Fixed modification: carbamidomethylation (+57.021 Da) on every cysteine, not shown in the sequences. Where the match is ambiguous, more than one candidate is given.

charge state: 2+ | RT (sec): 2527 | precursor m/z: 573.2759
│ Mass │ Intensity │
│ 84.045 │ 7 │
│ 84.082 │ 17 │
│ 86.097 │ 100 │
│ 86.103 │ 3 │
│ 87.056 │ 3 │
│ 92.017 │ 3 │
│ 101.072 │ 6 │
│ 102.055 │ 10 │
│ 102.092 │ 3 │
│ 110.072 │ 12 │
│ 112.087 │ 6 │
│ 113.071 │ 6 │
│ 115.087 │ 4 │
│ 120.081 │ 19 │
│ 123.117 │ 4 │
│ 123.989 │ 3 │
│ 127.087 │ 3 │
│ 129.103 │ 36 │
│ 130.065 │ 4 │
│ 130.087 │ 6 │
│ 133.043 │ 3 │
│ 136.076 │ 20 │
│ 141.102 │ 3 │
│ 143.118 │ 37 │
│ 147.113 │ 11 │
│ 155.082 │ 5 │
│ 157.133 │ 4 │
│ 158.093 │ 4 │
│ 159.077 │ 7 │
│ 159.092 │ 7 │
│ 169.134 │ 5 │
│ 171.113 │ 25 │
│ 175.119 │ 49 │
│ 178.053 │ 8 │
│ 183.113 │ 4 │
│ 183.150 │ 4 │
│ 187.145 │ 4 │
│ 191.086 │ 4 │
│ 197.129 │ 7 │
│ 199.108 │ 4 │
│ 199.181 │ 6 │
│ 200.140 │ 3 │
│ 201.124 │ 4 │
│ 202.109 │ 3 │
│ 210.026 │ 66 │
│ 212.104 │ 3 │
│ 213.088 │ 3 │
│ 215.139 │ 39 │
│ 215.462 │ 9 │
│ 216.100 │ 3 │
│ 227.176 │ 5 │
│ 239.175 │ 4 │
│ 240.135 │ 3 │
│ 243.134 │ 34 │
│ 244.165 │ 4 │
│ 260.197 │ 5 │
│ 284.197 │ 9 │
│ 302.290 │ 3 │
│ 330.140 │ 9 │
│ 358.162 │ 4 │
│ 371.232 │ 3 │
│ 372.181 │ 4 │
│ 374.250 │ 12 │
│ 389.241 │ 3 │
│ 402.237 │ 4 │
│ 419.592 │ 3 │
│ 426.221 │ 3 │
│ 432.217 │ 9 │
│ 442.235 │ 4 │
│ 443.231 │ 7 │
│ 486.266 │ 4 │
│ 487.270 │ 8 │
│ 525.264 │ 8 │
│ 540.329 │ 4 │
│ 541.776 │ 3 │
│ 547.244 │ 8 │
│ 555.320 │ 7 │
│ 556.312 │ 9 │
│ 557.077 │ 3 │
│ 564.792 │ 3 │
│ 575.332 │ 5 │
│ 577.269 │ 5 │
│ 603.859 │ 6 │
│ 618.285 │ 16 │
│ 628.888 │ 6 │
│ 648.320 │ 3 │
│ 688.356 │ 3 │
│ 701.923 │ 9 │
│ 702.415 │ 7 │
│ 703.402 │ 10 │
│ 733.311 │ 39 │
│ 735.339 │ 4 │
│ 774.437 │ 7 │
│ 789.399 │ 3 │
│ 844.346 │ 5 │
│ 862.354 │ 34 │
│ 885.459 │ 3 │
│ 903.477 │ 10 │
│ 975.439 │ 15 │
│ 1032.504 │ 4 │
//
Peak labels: 175.119 (y1), 432.217 (y3), 547.244 (y4), 618.285 (y5), 733.311 (y6), 862.354 (y7), 975.439 (y8), 171.113 (b2), 284.197 (b3), 158.093 (y1-NH3), 844.346 (y7-H2O), 143.118 (a2), 358.162 (internal LED), 84.045 (Imm-E-H2O), 86.097 (Imm-L/I), 101.072 (Imm-Q), 102.055 (Imm-E), 112.087 (Imm-R-NH3)
ID: GLLEDADQER
How sure: confident, 99%
Modified residues: none
Mass error: +1.1 ppm
Explained intensity: 39%
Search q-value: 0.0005
Peptide ends: one end was not made by the enzyme

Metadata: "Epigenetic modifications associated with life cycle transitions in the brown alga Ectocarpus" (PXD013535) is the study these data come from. This sample is of Ectocarpus siliculosus origin. Enzymatic digestion was performed using trypsin. The peptide ions were fragmented by HCD; the mass spectrometer was Q Exactive HF-X.